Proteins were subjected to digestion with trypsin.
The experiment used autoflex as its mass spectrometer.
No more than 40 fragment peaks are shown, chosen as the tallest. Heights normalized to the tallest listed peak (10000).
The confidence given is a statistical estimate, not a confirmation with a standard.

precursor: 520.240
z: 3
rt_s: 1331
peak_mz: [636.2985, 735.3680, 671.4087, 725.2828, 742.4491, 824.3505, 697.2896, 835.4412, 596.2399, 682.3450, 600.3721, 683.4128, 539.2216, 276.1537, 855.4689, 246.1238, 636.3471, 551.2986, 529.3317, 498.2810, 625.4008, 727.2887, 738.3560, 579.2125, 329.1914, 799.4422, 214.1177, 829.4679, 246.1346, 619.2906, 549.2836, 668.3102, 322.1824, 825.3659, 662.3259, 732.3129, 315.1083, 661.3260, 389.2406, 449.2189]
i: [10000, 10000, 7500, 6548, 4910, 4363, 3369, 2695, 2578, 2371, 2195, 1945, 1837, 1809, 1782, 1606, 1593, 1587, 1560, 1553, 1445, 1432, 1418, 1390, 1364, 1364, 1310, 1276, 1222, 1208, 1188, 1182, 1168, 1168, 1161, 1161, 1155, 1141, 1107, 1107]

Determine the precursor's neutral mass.
Result 1557.698 Da; calc: (m/z − 1.00728) × 3.

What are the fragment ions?
276.1537: y2; 389.2406: y3; 539.2216: b5; 579.2125: b6-NH3; 596.2399: b6; 636.2985: y5; 697.2896: a7; 725.2828: b7; 735.3680: y6; 824.3505: b8

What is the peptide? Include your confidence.
DAHSQGEVVSC(cam)LEK, 99%

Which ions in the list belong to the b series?
b5, b6, b7 and b8.